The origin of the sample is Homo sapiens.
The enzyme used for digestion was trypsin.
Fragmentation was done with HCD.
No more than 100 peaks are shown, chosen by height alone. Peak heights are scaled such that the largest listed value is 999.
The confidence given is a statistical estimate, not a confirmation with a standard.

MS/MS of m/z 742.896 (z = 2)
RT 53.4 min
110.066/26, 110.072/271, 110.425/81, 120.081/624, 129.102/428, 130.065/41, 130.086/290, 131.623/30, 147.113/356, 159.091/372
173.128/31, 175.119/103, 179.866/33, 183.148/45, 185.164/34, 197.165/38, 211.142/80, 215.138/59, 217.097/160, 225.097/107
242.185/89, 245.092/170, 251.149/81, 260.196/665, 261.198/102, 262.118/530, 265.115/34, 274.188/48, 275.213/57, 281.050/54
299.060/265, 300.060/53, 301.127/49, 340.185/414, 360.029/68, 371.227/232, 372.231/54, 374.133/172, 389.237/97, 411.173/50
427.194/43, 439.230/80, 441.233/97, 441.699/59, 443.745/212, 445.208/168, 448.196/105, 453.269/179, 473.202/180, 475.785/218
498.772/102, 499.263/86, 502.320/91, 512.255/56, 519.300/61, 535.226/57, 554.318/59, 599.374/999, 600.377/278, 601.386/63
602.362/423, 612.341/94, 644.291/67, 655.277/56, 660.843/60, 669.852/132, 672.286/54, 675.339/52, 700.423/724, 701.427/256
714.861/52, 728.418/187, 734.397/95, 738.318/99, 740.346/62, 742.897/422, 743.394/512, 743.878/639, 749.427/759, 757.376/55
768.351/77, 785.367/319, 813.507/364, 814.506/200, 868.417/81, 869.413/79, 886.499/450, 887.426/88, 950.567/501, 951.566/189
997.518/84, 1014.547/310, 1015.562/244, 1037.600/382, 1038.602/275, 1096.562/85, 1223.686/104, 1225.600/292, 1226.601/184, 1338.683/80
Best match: FNWSHLTPLELK (0.99)
Elemental formula: C71H105N17O18
Share of listed intensity explained: 69%
Bonds covered: 10 of 11
Protein: Beta-galactosidase-1-like protein 3 (GLB1L3, Q8NCI6)
Position in protein: 51-62
Residues the ladder does not order: F1-N2
Fragment assignments:
ion	m/z
H immonium	110.072
F immonium	120.081
y1-H2O	129.102
y1-NH3	130.086
y1	147.113
W immonium	159.091
internal PL-CO	183.148
internal PL	211.142
internal LT	215.138
internal SH	225.097
y2-H2O	242.185
b2-NH3	245.092
internal HL	251.149
y2	260.196
y2 isotope	261.198
b2	262.118
internal NW	301.127
internal PLE	340.185
y3-H2O	371.227
y3-H2O isotope	372.231
y3	389.237
internal WSH	411.173
internal SHLT	439.230
internal TPLE	441.233
b3	448.196
internal PLEL	453.269
y8^2+	475.785
y4	502.320
y9^2+	519.300
b4	535.226
y5	599.374
y5 isotope	600.377
y5 2nd isotope	601.386
y10^2+	612.341
a5	644.291
b11-H2O^2+	660.843
b11^2+	669.852
b5	672.286
y6	700.423
y6 isotope	701.427
precursor^2+	742.897
precursor^2+ isotope	743.394
a6	757.376
b6-NH3	768.351
b6	785.367
y7	813.507
y7 isotope	814.506
b7-H2O	868.417
b7-H2O isotope	869.413
y8	950.567
y8 isotope	951.566
y9	1037.600
y9 isotope	1038.602
b9	1096.562
y10	1223.686
b10	1225.600
b10 isotope	1226.601
b11	1338.683